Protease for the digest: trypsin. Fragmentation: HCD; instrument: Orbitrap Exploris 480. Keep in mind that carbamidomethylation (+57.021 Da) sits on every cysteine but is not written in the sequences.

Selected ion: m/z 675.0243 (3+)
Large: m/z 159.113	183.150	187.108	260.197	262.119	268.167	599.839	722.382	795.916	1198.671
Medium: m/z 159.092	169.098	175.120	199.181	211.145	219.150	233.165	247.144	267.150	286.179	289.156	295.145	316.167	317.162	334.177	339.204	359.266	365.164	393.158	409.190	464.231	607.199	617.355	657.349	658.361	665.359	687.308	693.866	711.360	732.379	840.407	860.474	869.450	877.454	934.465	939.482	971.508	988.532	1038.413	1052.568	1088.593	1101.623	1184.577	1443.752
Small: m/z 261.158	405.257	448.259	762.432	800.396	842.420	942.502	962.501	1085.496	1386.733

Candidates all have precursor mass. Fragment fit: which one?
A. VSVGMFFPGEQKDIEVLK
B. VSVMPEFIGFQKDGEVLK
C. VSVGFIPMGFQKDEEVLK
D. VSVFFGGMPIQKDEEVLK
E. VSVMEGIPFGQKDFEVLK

D
Matches (b and y ions) = 7 for A, 7 for B, 10 for C, 19 for D and 6 for E.

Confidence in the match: firm
Fragment assignments: 159.113 [a2+], 169.098 [b2-H2O+], 183.150 [int. PI-CO], 187.108 [b2+], 211.145 [int. PI], 219.150 [int. VF-CO], 247.144 [int. VF], 260.197 [y2+], 262.119 [int. FGG], 267.150 [int. FF-CO], 268.167 [b3-H2O+], 286.179 [b3+], 295.145 [int. FF], 316.167 [int. SVF-H2O], 334.177 [int. SVF], 339.204 [int. PIQ], 359.266 [y3+], 393.158 [int. FGGM], 409.190 [int. FFGG], 599.839 [y10++], 617.355 [y5+], 665.359 [y11++], 693.866 [y12++], 722.382 [y13++], 732.379 [y6+], 795.916 [y14++], 860.474 [y7+], 869.450 [y15++], 962.501 [y17++], 971.508 [y8-NH3+], 988.532 [y8+], 1101.623 [y9+], 1198.671 [y10+], 1386.733 [y12+], 1443.752 [y13+]